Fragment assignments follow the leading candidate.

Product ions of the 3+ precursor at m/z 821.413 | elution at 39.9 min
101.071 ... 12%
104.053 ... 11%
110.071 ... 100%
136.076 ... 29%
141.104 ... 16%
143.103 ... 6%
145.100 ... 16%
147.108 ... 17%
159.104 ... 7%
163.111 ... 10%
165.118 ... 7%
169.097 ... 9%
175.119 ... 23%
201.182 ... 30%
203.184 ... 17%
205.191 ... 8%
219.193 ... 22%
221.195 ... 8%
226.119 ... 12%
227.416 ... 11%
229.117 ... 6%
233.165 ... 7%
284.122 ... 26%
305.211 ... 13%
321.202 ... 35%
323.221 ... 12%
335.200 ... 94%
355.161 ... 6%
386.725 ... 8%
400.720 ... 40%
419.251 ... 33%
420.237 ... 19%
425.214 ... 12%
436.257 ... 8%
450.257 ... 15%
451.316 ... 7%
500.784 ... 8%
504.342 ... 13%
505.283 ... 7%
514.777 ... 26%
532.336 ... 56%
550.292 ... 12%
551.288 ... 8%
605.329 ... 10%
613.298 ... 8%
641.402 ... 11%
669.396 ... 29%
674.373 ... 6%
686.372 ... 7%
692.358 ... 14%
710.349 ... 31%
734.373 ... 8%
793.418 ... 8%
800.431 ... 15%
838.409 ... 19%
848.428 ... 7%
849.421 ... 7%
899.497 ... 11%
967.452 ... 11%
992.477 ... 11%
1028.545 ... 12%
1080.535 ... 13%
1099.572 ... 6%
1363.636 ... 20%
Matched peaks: 175.119 y(1) | 425.214 y(3) | 613.298 y(5) | 710.349 y(6) | 838.409 y(7) | 967.452 y(8) | 1080.535 y(9) | 1363.636 y(12) | 419.251 b(1) | 532.336 b(2) | 669.396 b(3) | 335.200 b(3)^2 | 800.431 b(4) | 400.720 b(4)^2 | 899.497 b(5) | 450.257 b(5)^2 | 1028.545 b(6) | 514.777 b(6)^2 | 1099.572 b(7) | 550.292 b(7)^2 | 504.342 a(2) | 641.402 a(3) | 169.097 internal AP | 226.119 internal QP | 229.117 internal VE | 284.122 internal PAD | 355.161 internal EQP | 101.071 Imm-Q | 104.053 Imm-M | 110.071 Imm-H | 136.076 Imm-Y | 305.211 intact tag
Sequence: [+304.2054]-NLHMVEAPADLEQPTSSYR
How sure: confident
Formula: C99[13C]7H168N29[15N]O35S
Bond coverage: 14 of 18
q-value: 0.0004
Stretches of unproven order: P8-D10, T15-S16, S17-Y18

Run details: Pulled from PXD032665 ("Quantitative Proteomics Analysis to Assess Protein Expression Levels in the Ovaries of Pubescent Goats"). The origin of the sample is Capra hircus. enzyme=trypsin. MS/MS acquired on Q Exactive HF.